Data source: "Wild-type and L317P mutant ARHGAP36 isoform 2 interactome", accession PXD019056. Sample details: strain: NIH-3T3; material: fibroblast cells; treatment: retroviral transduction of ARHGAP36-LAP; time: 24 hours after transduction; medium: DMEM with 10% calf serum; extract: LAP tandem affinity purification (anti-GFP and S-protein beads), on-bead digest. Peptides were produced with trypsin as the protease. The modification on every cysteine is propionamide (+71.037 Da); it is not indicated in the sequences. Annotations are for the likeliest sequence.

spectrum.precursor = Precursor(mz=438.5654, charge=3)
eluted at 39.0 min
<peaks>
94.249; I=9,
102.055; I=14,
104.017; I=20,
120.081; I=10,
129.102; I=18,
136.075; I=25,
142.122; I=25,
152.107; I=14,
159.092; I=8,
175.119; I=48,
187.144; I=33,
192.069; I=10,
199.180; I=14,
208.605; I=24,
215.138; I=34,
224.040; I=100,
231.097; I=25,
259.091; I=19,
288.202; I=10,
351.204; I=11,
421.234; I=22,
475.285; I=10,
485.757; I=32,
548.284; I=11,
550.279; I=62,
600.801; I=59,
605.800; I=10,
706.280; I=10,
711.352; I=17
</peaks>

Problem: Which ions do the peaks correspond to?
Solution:
175.119 → y1 +R
421.234 → y6^2
485.757 → y7^2 +E
550.279 → y8^2 +E
600.801 → y9^2 +T
215.138 → b2 +LT
711.352 → y5-17
187.144 → a2
231.097 → internal-TE
259.091 → internal-EE
102.055 → Imm-E
120.081 → Imm-F
136.075 → Imm-Y

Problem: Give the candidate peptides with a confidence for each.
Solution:
#1 LTEELYSFRR, secure

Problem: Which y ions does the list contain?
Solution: y1, y6, y7, y8 and y9.

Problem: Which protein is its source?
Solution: Cell division cycle-associated 7-like protein (Cdca7l, Q922M5), residues 281 to 290.

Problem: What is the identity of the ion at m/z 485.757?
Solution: m/z 485.757 corresponds to y7^2, i.e. the last 7 residues (ELYSFRR), charge 2+.